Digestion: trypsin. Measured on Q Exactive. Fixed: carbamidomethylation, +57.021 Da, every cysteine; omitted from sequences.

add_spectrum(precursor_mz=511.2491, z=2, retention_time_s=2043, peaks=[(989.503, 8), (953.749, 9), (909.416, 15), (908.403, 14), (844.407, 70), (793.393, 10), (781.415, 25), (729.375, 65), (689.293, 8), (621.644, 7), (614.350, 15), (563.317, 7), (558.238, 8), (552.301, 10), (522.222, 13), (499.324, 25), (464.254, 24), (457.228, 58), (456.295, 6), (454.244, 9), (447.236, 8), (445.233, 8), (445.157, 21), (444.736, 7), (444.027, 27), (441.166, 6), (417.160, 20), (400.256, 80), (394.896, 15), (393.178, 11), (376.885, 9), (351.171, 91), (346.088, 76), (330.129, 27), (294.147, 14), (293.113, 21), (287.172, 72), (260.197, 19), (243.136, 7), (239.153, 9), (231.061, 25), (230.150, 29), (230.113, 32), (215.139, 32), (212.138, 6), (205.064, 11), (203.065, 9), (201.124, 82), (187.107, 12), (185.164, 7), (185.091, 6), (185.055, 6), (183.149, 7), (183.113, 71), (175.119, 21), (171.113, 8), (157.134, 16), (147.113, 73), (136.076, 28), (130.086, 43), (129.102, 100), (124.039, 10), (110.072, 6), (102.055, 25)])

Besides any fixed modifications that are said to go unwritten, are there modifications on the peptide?
Yes. Modification list: oxidation on M8.

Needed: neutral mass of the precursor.
1020.484 Da, which is the difference m/z − 1.00728 multiplied by 2.

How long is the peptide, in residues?
A total of 9 residues.

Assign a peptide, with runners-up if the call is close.
LDDDVIGM(+15.99)K (very likely) or IDDDVIGM(+15.99)K (long shot)

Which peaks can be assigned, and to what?
129.102 y1-H2O
130.086 y1-NH3
147.113 y1
201.124 a2
230.150 y2-CH4SO
287.172 y3-CH4SO
294.147 y2
330.129 internal DDV
346.088 internal DDD
351.171 y3
400.256 y4-CH4SO
441.166 b4-H2O
445.157 internal DDDV
464.254 y4
499.324 y5-CH4SO
558.238 b5
563.317 y5
614.350 y6-CH4SO
729.375 y7-CH4SO
844.407 y8-CH4SO
908.403 y8

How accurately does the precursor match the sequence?
Theory gives m/z 511.2472; the error is then +3.8 ppm.

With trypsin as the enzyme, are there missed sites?
None present.

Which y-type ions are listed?
y1, y2, y3, y4, y5 and y8.